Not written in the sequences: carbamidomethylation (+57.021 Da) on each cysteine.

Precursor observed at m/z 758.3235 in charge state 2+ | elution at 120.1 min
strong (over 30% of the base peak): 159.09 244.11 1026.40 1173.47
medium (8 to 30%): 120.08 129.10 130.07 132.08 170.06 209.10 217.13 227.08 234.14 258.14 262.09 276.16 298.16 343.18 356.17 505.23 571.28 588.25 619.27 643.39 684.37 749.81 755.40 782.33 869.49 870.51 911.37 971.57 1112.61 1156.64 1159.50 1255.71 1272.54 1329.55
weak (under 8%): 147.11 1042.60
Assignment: WGVFDEYNNDEK, very high
Mods: none | Theoretical neutral mass: 1514.6314 Da | Matched intensity: 56% | Cleavages seen: 10 of 11 | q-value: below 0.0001 | Precursor neutral mass: 1514.632 Da
Marked peaks:
* 120.08 = immonium F
* 129.10 = y1-H2O
* 147.11 = y1
* 159.09 = immonium W
* 244.11 = b2
* 258.14 = y2-H2O
* 276.16 = y2
* 343.18 = b3
* 505.23 = y4
* 619.27 = y5
* 749.81 = precursor-NH3²⁺
* 782.33 = y6
* 911.37 = y7
* 1026.40 = y8
* 1173.47 = y9
* 1272.54 = y10
* 1329.55 = y11
Likely interfering peptide: AHFSISNSAEDPFIAIHAESK, 3+, precursor 757.71. Ions: b2 209.10, y2 234.14, b3 356.17, y5 571.28, y6 684.37, y7 755.40, y10 1112.61, b11 1159.50

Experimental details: Sample details: organism: human gut microbiota; material: fecal microbes (stool). Protease: trypsin. Which instrument and fragmentation? Orbitrap Fusion and HCD.